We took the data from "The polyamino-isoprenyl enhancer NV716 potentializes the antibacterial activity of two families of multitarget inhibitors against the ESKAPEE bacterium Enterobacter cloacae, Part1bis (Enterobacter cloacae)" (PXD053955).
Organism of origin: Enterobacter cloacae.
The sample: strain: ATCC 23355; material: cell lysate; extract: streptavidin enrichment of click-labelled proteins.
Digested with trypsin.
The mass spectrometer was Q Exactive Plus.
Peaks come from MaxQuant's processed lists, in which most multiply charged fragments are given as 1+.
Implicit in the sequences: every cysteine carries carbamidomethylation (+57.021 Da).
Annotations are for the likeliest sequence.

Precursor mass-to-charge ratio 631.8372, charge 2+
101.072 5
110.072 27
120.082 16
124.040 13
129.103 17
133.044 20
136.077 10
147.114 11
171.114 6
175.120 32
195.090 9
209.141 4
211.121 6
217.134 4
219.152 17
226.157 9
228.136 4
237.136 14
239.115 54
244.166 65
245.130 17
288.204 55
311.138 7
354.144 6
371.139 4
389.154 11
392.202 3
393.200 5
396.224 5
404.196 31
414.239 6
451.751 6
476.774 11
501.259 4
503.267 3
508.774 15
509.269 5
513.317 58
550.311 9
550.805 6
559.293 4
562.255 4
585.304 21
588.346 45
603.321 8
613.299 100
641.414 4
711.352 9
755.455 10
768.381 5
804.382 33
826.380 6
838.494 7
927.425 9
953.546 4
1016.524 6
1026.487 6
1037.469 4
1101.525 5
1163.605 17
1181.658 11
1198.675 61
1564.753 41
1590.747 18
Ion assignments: 175.12 is y1+ | 288.20 is y2+ | 513.32 is y5+ | 641.41 is y6+ | 755.46 is y7+ | 451.75 is y8++ | 1016.52 is y9+ | 508.77 is y9++ | 1163.61 is y10+ | 838.49 is y8-CH4SO+ | 476.77 is y9-CH4SO++ | 219.15 is a2+ | 120.08 is imm. F
Possible sequences:
- VFNM[Oxidation]NKPGALR - high
PTMs: oxidation on M4; Theoretical neutral mass: 1261.6601 Da; Precursor mass error: -0.2 ppm; Explained intensity: 24%; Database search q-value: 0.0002; Residues the ladder does not order: P7-A9